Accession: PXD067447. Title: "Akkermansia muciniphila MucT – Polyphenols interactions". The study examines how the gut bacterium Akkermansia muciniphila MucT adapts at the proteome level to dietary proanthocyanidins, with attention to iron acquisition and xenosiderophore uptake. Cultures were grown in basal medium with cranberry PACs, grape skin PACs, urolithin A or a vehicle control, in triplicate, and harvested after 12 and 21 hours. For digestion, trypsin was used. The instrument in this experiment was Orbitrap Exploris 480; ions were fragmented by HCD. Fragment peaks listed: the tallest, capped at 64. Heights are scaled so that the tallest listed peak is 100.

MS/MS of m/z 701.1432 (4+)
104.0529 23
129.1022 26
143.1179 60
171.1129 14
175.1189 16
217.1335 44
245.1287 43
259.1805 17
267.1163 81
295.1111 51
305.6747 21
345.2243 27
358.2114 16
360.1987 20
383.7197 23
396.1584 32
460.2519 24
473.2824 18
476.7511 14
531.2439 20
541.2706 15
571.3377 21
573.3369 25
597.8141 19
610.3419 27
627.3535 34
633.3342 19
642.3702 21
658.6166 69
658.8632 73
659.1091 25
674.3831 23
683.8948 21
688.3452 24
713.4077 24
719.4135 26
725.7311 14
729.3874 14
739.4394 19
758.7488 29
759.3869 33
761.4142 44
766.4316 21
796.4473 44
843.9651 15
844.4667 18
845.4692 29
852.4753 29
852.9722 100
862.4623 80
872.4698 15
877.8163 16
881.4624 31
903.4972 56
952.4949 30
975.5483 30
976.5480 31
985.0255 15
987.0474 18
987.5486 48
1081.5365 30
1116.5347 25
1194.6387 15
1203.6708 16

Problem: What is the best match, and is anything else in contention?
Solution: {"GIPFIVNNRIDLALALEADGVHIGQR": 0.99}

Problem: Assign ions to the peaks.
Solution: y1 (175.1189) | y3 (360.1987) | y4 (473.2824) | y5 (610.3419) | y5++ (305.6747) | y7 (766.4316) | y7++ (383.7197) | y8 (881.4624) | y9 (952.4949) | y9++ (476.7511) | y10 (1081.5365) | y10++ (541.2706) | y11++ (597.8141) | y12++ (633.3342) | y13+++ (460.2519) | y20+++ (725.7311) | y21+++ (758.7488) | y22+++ (796.4473) | y23+++ (845.4692) | y24+++ (877.8163) | y24++++ (658.6166) | b2 (171.1129) | a2 (143.1179) | internal-IPF (358.2114) | y24++++ iso1 (658.8632) | y24++++ iso2 (659.1091)